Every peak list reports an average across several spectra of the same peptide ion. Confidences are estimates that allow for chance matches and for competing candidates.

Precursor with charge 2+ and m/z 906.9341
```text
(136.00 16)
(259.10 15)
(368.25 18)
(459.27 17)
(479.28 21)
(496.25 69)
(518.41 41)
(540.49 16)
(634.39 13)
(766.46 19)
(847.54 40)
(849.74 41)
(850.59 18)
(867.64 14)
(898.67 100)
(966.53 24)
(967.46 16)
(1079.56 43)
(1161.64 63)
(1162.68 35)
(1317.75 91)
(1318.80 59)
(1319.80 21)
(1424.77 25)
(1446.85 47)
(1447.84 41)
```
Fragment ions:
- 479.28: b4-NH3
- 496.25: b4
- 518.41: y4
- 540.49: b10(2+)
- 634.39: b6-H2O
- 766.46: b7
- 847.54: y7
- 849.74: y15(2+)
- 966.53: b9
- 967.46: b9 isotope
- 1079.56: b10
- 1161.64: y10
- 1162.68: y10 isotope
- 1317.75: y12
- 1318.80: y12 isotope
- 1424.77: b13
- 1446.85: y13
- 1447.84: y13 isotope
Candidates:
- DNHEGVNSLLSEELEK, very high
Mods: none
Molecular formula: C75H121N21O31

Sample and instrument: The sample was obtained from Zea mays. Fragmentation was carried out by HCD. Fragments were measured at unit resolution, so match them within 0.5 m/z.